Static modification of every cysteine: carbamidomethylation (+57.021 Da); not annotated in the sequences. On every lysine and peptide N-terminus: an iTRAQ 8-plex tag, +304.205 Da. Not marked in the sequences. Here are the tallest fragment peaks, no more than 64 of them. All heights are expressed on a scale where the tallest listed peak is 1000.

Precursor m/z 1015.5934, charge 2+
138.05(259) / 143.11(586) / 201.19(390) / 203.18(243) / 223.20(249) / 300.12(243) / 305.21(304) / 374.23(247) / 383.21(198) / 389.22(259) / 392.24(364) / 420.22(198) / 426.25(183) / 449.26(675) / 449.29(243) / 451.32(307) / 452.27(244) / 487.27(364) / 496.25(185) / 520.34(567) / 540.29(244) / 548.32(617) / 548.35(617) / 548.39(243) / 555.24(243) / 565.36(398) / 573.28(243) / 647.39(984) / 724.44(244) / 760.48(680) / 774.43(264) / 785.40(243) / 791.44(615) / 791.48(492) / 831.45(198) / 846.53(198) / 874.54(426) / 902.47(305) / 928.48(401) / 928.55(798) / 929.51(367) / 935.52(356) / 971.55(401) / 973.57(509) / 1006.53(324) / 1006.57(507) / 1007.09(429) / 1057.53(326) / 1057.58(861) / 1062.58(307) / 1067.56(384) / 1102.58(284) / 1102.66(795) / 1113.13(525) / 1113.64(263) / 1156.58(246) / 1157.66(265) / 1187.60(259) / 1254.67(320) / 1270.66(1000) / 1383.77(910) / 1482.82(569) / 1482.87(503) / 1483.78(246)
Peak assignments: y(8) (774.43), y(9) (831.45), y(11) (1057.58), y(13) (1270.66), y(14) (1383.77), y(15) (1482.82), y(16)^2 (791.44), b(1) (392.24), b(2) (449.26), b(4) (647.39), b(5) (760.48), b(6) (874.54), b(7) (973.57), b(8) (1102.66), a(3) (520.34), a(6) (846.53), prec-18^2 (1006.57), tag ion (305.21)
Peptide call: SGVVLNVEPGATVLGGTR
Reliability: 0.99
Modifications: only the fixed ones | Chemical formula: C81[13C]7H152N25[15N]O28 | Precursor mass error: +12.2 ppm | Bonds covered: 10 of 17 | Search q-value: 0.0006 | Stretches of unproven order: A11-R18

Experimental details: The sample comes from Arachis hypogaea. Conditions of this sample: run type: fraction series; material: shell; extract: high-pH reversed-phase peptide fraction; itraq channels: mixed treatment conditions. The peptides result from digestion with trypsin. The experiment used TripleTOF 5600 as its mass spectrometer.